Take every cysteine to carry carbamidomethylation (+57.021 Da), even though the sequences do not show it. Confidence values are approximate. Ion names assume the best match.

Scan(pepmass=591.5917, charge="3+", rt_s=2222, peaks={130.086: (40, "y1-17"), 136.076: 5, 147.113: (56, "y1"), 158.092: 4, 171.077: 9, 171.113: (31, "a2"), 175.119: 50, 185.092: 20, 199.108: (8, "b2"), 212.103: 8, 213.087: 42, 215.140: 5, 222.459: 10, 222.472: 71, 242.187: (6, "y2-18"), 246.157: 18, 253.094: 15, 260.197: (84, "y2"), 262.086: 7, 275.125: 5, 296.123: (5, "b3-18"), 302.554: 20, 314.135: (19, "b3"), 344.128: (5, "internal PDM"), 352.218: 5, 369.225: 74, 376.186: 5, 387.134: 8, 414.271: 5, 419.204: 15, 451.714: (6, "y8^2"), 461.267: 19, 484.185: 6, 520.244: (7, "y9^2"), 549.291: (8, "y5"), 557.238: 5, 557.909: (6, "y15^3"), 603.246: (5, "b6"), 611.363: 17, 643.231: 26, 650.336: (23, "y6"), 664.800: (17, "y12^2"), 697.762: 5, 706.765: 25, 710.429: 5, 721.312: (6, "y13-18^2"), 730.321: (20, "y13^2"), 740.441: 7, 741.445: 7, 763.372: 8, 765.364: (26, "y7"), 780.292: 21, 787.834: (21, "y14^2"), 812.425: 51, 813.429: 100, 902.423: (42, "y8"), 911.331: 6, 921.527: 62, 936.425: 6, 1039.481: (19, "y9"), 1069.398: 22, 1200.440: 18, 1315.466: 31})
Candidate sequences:
#1 TPDMSAMHHDTSSDLK, 0.99
Mods: none | Calculated mass: 1771.7505 Da | Precursor mass error: +1.5 ppm | Intensity explained: 35% | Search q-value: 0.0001 | Protein: Phosphotransferase (KK1_015867, A0A151T2X4) | Organism: Cajanus cajan | Observed mass: 1771.753 Da

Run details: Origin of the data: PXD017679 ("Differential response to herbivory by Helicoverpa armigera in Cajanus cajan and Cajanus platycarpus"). Sample species: Cajanus cajan. Sample details: material: leaf. Digested with trypsin. The peptides were measured on Q Exactive HF.